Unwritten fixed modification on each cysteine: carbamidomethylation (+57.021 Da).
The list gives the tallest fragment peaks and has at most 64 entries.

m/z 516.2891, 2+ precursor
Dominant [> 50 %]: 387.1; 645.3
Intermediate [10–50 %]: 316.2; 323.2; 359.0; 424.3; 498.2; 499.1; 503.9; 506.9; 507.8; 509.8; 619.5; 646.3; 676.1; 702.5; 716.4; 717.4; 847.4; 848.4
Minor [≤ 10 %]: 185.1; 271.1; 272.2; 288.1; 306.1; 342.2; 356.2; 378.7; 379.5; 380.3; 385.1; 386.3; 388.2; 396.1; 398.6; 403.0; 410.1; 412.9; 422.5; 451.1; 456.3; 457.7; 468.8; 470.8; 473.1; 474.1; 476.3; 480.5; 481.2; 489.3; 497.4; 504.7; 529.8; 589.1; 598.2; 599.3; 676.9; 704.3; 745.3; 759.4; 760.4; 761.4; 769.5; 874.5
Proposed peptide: ALMAPYLPR, 0.99
Modified residues: none
Elemental formula: C48H78N12O11S
Intensity explained: 53%
Bond coverage: 5 of 8
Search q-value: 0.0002
Protein match: 26S proteasome non-ATPase regulatory subunit 1 homolog (CHLRE_17g727950v5, A0A2K3CQS9)
Residues the ladder does not order: A1-L2, P5-Y6, P8-R9
Fragment assignments: 645.3 (y5) | 387.1 (b4) | 506.9 (prec-H2O^2+) | 424.3 (y7^2+) | 646.3 (y5 iso1) | 716.4 (y6) | 847.4 (y7) | 316.2 (b3) | 359.0 (y6^2+) | 848.4 (y7 iso1) | 323.2 (y5^2+) | 717.4 (y6 iso1) | 272.2 (y2) | 760.4 (b7) | 388.2 (b4 iso1) | 185.1 (b2) | 288.1 (a3) | 761.4 (b7 iso1) | 385.1 (y3)

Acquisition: This sample is of Chlamydomonas reinhardtii origin. Experimental condition: run type: fraction series; strain: UTEX 2337 (cell wall-less); material: whole cells; extract: nuclear extract (CelLytic PN kit); method: size exclusion fractionation (BioSep-SEC-s4000), Orbitrap Fusion; fraction: 14. Protein cleavage by trypsin. The fragment scans are low resolution (about ±0.5 m/z).